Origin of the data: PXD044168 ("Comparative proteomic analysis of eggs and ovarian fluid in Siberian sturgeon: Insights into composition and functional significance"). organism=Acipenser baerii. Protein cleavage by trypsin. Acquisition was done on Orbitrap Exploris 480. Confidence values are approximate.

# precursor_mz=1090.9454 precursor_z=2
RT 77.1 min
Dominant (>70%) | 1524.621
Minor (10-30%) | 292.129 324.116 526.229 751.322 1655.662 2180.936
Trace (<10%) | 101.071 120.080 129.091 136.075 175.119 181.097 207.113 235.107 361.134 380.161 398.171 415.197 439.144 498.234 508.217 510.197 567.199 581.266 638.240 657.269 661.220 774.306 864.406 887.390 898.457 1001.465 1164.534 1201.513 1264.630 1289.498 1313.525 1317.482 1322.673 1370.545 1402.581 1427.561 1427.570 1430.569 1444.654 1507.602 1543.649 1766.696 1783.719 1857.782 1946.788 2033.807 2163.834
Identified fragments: 1524.621 = y_13; 1655.662 = y_14; 526.229 = b_4; 324.116 = y_2; 751.322 = y_6; 292.129 = YQ internal; 136.075 = imm(Y); 638.240 = y_5; 864.406 = y_7; 1427.570 = y_12; 1001.465 = y_8; 380.161 = b_3-H2O; 1766.696 = y_15-NH3; 657.269 = b_5; 1164.534 = y_9; 1946.788 = y_16; 1317.482 = b_11; 1370.545 = y_11; 1507.602 = y_13-NH3; 567.199 = y_4; 235.107 = b_2; 661.220 = PGGC[Methylthio]YH internal; 101.071 = imm(Q); 1430.569 = b_12; 1313.525 = y_10; 398.171 = b_3; 1543.649 = b_13; 2033.807 = y_17; 120.080 = imm(F); 439.144 = y_3; 508.217 = b_4-H2O; 498.234 = a_4; 510.197 = SYQM internal; 207.113 = a_2; 175.119 = y_1; 1402.581 = a_12; 1783.719 = y_15; 1857.782 = b_16
Peptide call: FSYQMPGGC[Methylthio]YHILAQDC[Methylthio]R 0.99
Formula: C93H137N25O26S5; Calculated monoisotopic mass: 2179.8770 Da; Intensity explained: 83%; Order not shown by the fragments: none